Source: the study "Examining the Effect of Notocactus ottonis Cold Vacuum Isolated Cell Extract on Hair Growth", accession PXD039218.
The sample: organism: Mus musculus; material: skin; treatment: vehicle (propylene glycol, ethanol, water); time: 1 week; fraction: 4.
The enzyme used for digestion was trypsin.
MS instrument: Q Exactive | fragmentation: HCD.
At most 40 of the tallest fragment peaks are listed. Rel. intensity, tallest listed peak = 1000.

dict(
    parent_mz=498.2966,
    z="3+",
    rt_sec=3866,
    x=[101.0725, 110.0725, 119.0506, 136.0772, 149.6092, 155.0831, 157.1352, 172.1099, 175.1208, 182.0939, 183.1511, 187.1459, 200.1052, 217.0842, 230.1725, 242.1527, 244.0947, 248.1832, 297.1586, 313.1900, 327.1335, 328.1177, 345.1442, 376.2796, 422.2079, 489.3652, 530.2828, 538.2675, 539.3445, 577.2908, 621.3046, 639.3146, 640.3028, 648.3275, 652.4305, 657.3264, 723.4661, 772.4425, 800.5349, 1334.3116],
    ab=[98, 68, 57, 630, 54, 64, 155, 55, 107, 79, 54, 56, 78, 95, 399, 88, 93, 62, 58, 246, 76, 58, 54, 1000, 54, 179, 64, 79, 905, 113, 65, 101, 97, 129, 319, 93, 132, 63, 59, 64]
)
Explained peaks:
101.07: a1
136.08: Y immonium
172.11: a2
182.09: b2-H2O
200.11: b2
217.08: int(DT)
230.17: tag ion
242.15: int(LQ)
244.09: int(QD)
313.19: b3
327.13: int(QDT-H2O)
345.14: int(QDT)
376.28: y1
538.27: b5-H2O
539.34: y2
639.31: b6-H2O
640.30: b6-NH3
652.43: y3
657.33: b6
723.47: y4
Putative peptide: QALQDTLALYK[TMT6plex] - high
Molecular formula: C65[13C]4H114N15[15N]O20 | Share of listed intensity explained: 75% | Bonds covered: 7 of 10 | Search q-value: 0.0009 | Source protein: Spectrin beta chain, non-erythrocytic 1 (Sptbn1, Q62261) | Measured neutral mass: 1491.868 Da | Residues whose order the peaks leave open: Q1-A2, Q4-T6